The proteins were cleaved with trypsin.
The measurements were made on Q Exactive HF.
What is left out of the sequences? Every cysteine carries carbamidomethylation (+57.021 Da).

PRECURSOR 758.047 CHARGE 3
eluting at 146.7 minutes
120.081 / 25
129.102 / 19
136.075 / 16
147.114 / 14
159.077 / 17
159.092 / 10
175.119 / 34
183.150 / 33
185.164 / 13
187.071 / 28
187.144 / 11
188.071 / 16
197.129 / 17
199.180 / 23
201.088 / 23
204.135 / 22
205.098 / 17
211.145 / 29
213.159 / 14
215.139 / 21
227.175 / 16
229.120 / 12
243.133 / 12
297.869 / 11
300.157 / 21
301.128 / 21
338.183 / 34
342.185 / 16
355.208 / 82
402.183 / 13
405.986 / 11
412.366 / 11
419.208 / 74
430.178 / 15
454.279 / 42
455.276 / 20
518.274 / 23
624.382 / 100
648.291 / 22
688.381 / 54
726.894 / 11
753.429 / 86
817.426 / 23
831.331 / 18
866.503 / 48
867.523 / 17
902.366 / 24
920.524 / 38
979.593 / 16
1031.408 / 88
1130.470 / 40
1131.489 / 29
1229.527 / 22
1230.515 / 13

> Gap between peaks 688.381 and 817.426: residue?
Between the peaks lies a gap of 129.045, matching glutamate (E), for which the residue mass is 129.043.

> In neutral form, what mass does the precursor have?
With 1.00728 as the proton mass, (m/z − 1.00728) × 3 = 2271.119 Da.

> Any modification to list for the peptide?
Yes. Present: oxidation on M19.

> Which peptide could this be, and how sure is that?
YHENTADAEVVLIEGLVPM[Oxidation]R, 0.99

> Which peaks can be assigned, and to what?
136.075: Y immonium, 175.119: y1, 300.157: AEV internal, 301.128: b2, 355.208: y3-64, 402.183: a3, 419.208: y3, 430.178: b3, 454.279: y4-64, 518.274: y4, 624.382: y6-64, 688.381: y6, 753.429: y7-64, 817.426: y7, 831.331: b7, 902.366: b8, 979.593: y9-64, 1031.408: b9, 1130.470: b10, 1229.527: b11